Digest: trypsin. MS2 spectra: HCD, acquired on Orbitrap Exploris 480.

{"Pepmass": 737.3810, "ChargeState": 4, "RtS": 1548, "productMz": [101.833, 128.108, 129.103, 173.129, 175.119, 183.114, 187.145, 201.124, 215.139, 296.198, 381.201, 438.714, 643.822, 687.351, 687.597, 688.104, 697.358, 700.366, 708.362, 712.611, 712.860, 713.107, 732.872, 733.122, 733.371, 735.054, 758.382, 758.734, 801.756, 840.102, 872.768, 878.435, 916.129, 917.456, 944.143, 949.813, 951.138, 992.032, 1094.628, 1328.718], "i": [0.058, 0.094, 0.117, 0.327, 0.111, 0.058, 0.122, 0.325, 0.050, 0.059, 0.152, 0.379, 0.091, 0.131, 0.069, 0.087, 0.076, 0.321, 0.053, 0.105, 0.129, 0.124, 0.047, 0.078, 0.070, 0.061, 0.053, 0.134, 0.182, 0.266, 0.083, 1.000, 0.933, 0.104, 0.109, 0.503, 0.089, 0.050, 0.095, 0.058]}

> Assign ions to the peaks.
175.12 y1 +R; 381.20 y6 2+; 438.71 y7 2+ +D; 643.82 y11 2+; 700.37 y12 2+ +L; 697.36 y17 3+; 735.05 y18 3+ +L; 758.73 y19 3+ +A; 801.76 y20 3+ +E; 840.10 y21 3+ +D; 878.44 y22 3+ +D; 916.13 y23 3+ +I; 687.35 y23 4+; 949.81 y24 3+ +T; 712.61 y24 4+; 201.12 b2 +VT; 183.11 b2-H2O; 296.20 b3-H2O; 708.36 b12-NH3 2+; 173.13 a2; 732.87 prec-H2O 4+; 733.12 prec-NH3 4+; 187.15 internal TI-CO; 215.14 internal TI; 687.60 y23 4+ isotope; 712.86 y24 4+ isotope; 713.11 y24 4+ 2nd isotope; 733.37 prec-NH3 4+ isotope

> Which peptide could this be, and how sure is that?
VTIDDEALYRQKDLPVVDDRTEAER [99%]